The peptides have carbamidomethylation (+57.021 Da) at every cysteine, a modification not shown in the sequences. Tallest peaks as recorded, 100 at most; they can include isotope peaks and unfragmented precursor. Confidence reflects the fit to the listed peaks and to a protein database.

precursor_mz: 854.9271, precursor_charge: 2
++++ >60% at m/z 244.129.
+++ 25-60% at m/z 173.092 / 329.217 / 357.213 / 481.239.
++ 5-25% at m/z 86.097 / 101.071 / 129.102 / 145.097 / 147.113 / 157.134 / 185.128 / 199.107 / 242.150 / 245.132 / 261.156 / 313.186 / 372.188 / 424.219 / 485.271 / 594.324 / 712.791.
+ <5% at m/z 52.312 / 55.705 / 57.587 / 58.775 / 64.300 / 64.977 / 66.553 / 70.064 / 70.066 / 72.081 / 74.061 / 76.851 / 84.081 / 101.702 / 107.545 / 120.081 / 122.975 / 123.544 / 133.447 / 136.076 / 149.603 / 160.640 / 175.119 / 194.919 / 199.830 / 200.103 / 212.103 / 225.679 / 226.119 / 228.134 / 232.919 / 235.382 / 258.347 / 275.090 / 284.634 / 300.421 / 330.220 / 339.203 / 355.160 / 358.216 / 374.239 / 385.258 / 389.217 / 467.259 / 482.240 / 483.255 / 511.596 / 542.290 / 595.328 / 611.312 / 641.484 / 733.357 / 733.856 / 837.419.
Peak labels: y_1 +K 147.11; y_2 +N 261.16; y_3 +Y 424.22; y_4 +G 481.24; y_5 +L 594.32; y_7 +GW 837.42; b_2 +TA 173.09; b_3 +A 244.13; b_4 +I 357.21; b_5 +Q 485.27; b_6 +G 542.29; y_1-H2O 129.10; b_3-H2O 226.12; b_4-H2O 339.20; b_5-H2O 467.26; b_7-H2O 611.31; a_1 74.06; a_2 145.10; a_4 329.22; int(AI-CO) 157.13; int(AI) 185.13; int(IQ) 242.15; int(AIQ) 313.19; immonium K-NH3 84.08; immonium L/I 86.10; immonium Q 101.07; immonium Y 136.08; b_3 iso1 245.13; a_4 iso1 330.22; b_4 iso1 358.22; y_4 iso1 482.24; y_5 iso1 595.33
Peptide: TAAIQGSGWGWLGYNK 99%
PTMs: none | Precursor error: +1.6 ppm | Explained intensity: 77% | Cleavages seen: 11 of 15 | Source protein: Superoxide dismutase [Mn], mitochondrial (SOD2, J9VWW9) | Protein positions: 146-161 | Order not fixed by the main ion series: T1-A2, S7-W9, G10-W11

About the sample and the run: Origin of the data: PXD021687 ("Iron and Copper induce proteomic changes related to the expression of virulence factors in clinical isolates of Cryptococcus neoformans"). Species: Cryptococcus neoformans VNI. Conditions of this sample: strain: clinical isolate 2807 (VNI); material: cytoplasmic protein extract of yeast cells; medium: minimal medium. Digestion protease: trypsin. Mass spectrometer: Q Exactive HF.